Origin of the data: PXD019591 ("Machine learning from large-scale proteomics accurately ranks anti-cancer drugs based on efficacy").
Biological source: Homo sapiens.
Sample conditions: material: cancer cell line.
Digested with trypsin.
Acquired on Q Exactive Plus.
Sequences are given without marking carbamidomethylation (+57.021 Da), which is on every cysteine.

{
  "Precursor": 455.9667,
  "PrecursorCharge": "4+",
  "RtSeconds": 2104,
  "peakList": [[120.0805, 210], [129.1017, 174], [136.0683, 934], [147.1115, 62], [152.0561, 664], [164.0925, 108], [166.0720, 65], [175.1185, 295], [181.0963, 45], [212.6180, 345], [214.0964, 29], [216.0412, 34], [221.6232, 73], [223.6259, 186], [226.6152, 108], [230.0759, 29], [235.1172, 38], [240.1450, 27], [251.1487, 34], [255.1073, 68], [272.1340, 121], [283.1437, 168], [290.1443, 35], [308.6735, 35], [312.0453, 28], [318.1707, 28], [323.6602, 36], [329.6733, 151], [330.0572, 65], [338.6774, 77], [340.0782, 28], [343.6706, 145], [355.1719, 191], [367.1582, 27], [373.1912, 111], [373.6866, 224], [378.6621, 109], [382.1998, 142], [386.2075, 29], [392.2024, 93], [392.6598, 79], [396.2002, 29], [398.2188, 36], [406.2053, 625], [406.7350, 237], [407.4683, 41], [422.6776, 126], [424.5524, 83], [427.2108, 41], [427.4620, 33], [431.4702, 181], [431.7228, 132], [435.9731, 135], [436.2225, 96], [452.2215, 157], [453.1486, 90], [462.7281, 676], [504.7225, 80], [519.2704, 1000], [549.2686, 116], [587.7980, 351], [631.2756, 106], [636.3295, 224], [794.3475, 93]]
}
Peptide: DRT(+79.97)PPHLLYSDRDR (confident, 99%)
Modifications: phosphorylation on T3 | Error: +0.6 ppm | Explained intensity: 45% | Cleavages seen: 10 of 13 | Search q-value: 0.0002 | Protein match: Putative RNA-binding protein 15B (RBM15B, Q8NDT2) | Protein positions: 530-543 | Taxon: Homo sapiens | Measured neutral mass: 1819.838 Da | Order taken from the database: L8-D11
Identified fragments: y1 175.1185; y2 290.1443; y3 2+ 223.6259; y7 2+ 462.7281; y8 2+ 519.2704; y9 2+ 587.7980; y9 3+ 392.2024; y10 2+ 636.3295; y10 3+ 424.5524; y13 4+ 427.2108; b2 272.1340; b3 453.1486; b6 2+ 392.6598; y5-NH3 631.2756; y6-NH3 794.3475; b2-NH3 255.1073; b3-H3PO4 355.1719; b4-H3PO4 452.2215; b4-H3PO4 2+ 226.6152; b6-H3PO4 2+ 343.6706; p-H3PO4 4+ 431.4702; int. PH 235.1172; int. HL 251.1487; y13 4+ M+1 427.4620; p-H3PO4 4+ M+1 431.7228